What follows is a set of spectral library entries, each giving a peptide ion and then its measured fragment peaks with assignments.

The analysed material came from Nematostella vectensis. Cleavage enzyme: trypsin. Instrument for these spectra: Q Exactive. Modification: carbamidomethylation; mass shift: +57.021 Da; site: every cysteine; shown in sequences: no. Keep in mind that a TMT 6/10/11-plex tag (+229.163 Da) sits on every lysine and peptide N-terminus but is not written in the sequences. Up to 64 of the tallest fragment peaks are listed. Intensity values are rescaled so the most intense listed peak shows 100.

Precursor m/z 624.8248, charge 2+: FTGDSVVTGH
110.071 [51][immonium H] 138.066 [1][y1-H2O] 156.076 [100][y1] 167.092 [5] 176.159 [2] 178.060 [2]
183.112 [2][internal VT-H2O] 188.159 [2] 195.087 [12][y2-H2O] 201.122 [2][internal VT] 213.097 [46][y2] 230.169 [17][intact tag]
296.134 [3][y3-H2O] 314.144 [22][y3] 331.216 [2] 349.242 [3][a1] 359.211 [3] 360.181 [1]
376.274 [3] 377.237 [7][b1] 413.213 [5][y4] 478.284 [4][b2] 505.316 [2] 517.279 [1]
535.305 [2][b3] 578.348 [1] 618.399 [2] 630.363 [2] 650.332 [28][b4] 709.369 [2][a5]
719.352 [7][b5-H2O] 737.363 [37][b5] 743.445 [1] 790.425 [2] 808.436 [15][a6] 818.421 [7][b6-H2O]
835.443 [1] 836.431 [36][b6] 889.555 [1] 907.504 [4][a7] 935.499 [16][b7] 992.521 [2]
1008.552 [1][a8] 1018.533 [4][b8-H2O] 1036.547 [5][b8] 1049.542 [1] 1075.558 [3][b9-H2O] 1090.630 [4]
1093.564 [5][b9] 1203.731 [1]
Conf.: firm, 99%